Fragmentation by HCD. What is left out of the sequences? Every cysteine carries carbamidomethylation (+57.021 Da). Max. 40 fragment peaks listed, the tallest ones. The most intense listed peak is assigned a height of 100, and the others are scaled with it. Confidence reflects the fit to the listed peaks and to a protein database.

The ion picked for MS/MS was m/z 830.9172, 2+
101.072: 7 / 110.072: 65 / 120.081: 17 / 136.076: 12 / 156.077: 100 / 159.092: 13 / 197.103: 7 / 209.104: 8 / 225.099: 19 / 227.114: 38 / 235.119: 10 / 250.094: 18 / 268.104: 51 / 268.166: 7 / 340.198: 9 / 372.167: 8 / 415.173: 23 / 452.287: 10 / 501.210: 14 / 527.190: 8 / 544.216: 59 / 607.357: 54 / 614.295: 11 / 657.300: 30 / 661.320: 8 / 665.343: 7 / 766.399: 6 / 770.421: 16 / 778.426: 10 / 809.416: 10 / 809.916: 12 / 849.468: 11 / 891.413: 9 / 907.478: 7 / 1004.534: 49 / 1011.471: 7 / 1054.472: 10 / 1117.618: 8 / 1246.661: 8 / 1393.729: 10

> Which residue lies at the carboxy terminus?
Residue: histidine (H).

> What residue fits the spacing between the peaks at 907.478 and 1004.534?
Observed 97.056, residue mass 97.053, matched to proline (P).

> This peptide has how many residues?
Number of residues: 14.

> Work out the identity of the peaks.
156.08: y1
227.11: y2
340.20: y3
607.36: y6
770.42: y7
907.48: y8
1004.53: y9
1117.62: y10
1246.66: y11
1393.73: y12
268.10: b2
415.17: b3
544.22: b4
657.30: b5
891.41: b7
1054.47: b8
661.32: b11(2+)
209.10: y2-H2O
250.09: b2-H2O
235.12: int PH
268.17: int PGL
452.29: int PGLLA
665.34: int PHYPGL
110.07: Imm-H
120.08: Imm-F
136.08: Imm-Y

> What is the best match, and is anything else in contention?
- [Carbamyl]-SHFELPHYPGLLAH, secure, 99%

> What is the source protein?
Mucin-7 (MUC7, Q8TAX7), residues 41 to 54.

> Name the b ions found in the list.
b2, b3, b4, b5, b7, b8 and b11.